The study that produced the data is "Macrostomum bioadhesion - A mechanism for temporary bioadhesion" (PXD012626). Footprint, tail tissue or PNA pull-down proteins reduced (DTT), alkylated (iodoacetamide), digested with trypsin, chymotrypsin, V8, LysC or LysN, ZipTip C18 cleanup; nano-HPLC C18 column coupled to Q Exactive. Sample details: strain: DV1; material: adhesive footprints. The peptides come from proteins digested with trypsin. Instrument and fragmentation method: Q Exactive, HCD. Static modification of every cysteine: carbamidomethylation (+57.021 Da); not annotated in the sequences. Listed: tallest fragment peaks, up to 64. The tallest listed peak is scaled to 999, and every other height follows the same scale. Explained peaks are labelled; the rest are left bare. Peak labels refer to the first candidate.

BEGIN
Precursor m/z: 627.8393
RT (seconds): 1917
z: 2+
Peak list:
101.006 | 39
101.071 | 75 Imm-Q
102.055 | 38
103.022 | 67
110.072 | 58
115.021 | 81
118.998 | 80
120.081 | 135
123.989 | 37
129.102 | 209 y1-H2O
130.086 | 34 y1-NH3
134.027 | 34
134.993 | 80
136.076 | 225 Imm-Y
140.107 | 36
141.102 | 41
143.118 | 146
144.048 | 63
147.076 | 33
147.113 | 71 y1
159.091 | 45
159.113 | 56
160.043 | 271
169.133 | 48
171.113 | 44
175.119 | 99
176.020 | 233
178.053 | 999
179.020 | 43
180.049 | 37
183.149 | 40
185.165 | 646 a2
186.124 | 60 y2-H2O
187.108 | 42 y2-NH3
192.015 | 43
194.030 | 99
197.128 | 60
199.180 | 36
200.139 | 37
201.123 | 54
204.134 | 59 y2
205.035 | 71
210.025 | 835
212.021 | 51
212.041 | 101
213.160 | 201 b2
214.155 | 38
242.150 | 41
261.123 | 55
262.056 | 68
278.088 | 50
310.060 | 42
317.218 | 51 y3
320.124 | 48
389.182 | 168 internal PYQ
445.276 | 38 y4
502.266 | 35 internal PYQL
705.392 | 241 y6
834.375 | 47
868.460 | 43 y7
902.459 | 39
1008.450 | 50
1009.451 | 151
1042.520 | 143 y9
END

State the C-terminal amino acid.
Residue: lysine (K).

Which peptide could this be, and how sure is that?
#1 LVSSYPYQLGK: 0.99

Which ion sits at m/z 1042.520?
m/z 1042.520 corresponds to y9, i.e. the last 9 residues (SSYPYQLGK), charge 1+.

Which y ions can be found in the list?
y1, y2, y3, y4, y6, y7 and y9.